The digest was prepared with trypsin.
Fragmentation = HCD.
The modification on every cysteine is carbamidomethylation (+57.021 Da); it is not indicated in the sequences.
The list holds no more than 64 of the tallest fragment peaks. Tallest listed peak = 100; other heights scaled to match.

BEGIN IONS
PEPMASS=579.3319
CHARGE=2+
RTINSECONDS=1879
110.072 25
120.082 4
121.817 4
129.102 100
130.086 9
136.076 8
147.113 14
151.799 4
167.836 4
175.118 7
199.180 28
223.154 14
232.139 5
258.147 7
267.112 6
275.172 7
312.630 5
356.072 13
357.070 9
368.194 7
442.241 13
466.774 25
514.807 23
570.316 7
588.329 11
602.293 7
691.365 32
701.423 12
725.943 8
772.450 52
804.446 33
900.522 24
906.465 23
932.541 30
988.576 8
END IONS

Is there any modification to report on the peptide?
Yes, namely deamidation on Q6.

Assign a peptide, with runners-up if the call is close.
KEQALQ(deam)LAQK
Confidence in the match: 85%
Alternatives: KEQALQLAQ(deam)K (prob. 10%)
Same sequence; the site is what is uncertain.

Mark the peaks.
129.102 y1-H2O | 772.450 y7 | 900.522 y8 | 147.113 y1 | 442.241 b8^2+ | 701.423 y6 | 588.329 y5 | 130.086 y1-NH3 | 275.172 y2 | 570.316 b5 | 368.194 b3-H2O | 258.147 b2